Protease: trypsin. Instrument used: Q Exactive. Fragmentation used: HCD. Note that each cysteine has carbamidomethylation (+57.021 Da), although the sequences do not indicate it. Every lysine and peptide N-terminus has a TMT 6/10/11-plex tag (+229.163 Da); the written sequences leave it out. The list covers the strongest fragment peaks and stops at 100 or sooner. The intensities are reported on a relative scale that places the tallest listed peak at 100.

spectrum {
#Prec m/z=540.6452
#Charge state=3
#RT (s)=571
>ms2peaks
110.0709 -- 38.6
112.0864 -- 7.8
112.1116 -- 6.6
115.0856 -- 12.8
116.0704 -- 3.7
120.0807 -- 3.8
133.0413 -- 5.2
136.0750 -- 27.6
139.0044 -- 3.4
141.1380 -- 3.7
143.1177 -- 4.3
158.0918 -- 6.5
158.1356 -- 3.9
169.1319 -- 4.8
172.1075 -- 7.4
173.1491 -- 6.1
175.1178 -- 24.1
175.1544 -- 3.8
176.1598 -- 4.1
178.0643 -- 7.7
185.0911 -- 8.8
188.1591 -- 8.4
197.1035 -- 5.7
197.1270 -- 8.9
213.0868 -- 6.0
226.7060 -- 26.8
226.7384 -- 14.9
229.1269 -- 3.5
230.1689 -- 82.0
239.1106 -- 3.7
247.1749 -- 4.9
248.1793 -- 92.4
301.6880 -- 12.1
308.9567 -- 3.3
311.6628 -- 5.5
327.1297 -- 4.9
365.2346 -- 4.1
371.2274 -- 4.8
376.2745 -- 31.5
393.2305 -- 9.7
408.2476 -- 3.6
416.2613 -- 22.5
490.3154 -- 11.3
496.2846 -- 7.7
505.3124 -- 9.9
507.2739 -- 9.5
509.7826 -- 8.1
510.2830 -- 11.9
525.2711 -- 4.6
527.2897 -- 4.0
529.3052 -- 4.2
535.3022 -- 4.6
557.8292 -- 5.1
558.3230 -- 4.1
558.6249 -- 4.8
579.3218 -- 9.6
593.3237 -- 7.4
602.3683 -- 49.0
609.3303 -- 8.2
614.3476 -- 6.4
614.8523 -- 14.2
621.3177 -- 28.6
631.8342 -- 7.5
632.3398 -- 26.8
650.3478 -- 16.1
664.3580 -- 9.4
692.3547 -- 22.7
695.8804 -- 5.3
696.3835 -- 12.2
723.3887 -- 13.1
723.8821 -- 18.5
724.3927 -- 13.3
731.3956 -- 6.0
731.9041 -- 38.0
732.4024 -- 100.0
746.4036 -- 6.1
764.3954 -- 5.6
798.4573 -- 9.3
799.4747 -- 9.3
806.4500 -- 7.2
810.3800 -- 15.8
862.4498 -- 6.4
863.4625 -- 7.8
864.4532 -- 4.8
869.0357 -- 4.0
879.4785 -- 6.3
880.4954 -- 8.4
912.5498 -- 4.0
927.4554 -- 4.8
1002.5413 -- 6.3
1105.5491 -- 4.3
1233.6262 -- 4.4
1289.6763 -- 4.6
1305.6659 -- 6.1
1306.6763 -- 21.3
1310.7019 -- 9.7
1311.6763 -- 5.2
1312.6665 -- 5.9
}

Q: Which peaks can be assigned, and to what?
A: 376.27 y1 +K | 505.31 y2 +E | 602.37 y3 +P | 301.69 y3^2+ | 408.25 y5^2+ +GR | 614.35 y9^2+ | 393.23 b1 +Y | 507.27 b2 +N | 621.32 b3 +N | 692.35 b4 +A | 862.45 b6 +LG | 509.78 b7^2+ +R | 371.23 y4-17^2+ | 798.46 y5-17 | 365.23 a1 | 593.32 a3 | 664.36 a4 | 112.09 imm R-17 | 136.08 imm Y | 230.17 tag ion

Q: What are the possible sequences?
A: YNNALGRPEK
Certainty: 0.99

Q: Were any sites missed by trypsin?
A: No missed cleavages.

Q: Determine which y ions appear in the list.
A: y1, y2, y3, y5 and y9.